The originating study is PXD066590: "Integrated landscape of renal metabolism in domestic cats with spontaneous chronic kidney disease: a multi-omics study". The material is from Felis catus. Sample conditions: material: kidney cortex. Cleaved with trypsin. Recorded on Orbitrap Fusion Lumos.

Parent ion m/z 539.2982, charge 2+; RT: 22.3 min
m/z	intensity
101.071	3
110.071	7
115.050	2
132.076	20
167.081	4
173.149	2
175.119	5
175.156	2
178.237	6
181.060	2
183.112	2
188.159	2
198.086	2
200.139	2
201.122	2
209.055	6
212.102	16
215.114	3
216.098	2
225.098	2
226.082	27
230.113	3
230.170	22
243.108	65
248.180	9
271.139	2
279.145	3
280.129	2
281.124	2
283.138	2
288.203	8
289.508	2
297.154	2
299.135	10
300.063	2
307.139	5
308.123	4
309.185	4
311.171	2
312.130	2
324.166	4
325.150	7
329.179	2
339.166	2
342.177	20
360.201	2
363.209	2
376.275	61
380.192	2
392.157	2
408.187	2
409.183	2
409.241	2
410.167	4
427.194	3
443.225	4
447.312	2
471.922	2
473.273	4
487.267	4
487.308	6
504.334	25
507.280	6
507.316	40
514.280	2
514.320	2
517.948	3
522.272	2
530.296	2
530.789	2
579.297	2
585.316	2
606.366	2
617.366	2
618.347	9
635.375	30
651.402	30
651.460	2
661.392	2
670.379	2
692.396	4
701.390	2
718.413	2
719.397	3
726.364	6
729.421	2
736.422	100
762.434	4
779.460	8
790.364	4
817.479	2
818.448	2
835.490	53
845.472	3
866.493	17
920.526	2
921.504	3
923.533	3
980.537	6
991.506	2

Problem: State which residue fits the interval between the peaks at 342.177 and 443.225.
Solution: Peak-to-peak difference 101.048; matches threonine (T), residue mass 101.048.

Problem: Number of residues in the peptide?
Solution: 7 residues in total.

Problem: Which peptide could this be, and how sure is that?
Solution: NQVTQMK[TMT6plex] 0.99

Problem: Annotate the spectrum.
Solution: 101.071 [immonium Q]; 183.112 [int. VT-H2O]; 201.122 [int. VT]; 212.102 [int. TQ-H2O]; 215.114 [a2]; 225.098 [b2-H2O]; 226.082 [b2-NH3]; 230.113 [int. TQ]; 230.170 [tag ion]; 243.108 [b2]; 311.171 [int. QVT-H2O]; 324.166 [b3-H2O]; 325.150 [b3-NH3]; 329.179 [int. QVT]; 342.177 [b3]; 360.201 [y4-NH3^2+]; 376.275 [y1]; 409.241 [y5-H2O^2+]; 443.225 [b4]; 473.273 [y6-H2O^2+]; 507.316 [y2]; 530.296 [precursor-H2O^2+]; 530.789 [precursor-NH3^2+]; 617.366 [y3-H2O]; 618.347 [y3-NH3]; 635.375 [y3]; 718.413 [y4-H2O]; 719.397 [y4-NH3]; 736.422 [y4]; 817.479 [y5-H2O]; 835.490 [y5]

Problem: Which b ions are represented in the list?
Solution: b2, b3 and b4.

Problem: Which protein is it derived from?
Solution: C-1-tetrahydrofolate synthase, cytoplasmic (MTHFD1, A0ABI8A560), residues 22 to 28.

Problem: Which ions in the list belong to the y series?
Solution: y1, y2, y3, y4 and y5.